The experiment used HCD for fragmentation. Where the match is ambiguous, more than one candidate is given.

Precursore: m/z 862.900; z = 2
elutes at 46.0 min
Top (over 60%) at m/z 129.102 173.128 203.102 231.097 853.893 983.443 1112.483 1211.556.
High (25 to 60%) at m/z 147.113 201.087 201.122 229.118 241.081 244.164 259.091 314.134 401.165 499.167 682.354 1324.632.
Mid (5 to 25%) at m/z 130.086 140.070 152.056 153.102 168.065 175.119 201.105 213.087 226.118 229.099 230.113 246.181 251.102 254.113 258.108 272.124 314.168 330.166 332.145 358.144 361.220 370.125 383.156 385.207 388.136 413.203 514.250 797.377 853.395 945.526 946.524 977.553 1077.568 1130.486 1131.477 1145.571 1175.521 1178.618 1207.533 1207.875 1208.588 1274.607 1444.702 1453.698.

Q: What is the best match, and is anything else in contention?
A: EAAEIVEGEDSAYSVR
Confidence: 0.99
Next best: none found

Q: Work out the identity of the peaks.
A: 175.12 = y1 +R | 361.22 = y3 +SV | 682.35 = y6 +SAY | 797.38 = y7 +D | 983.44 = y9 +GE | 1112.48 = y10 +E | 1211.56 = y11 +V | 1324.63 = y12 +I | 1453.70 = y13 +E | 201.09 = b2 +EA | 272.12 = b3 +A | 401.17 = b4 +E | 514.25 = b5 +I | 1130.49 = b11 | 254.11 = b3-H2O | 383.16 = b4-H2O | 853.89 = precursor-H2O^2 | 385.21 = int AAEI

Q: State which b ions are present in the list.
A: b2, b3, b4, b5 and b11.

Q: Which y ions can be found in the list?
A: y1, y3, y6, y7, y9, y10, y11, y12 and y13.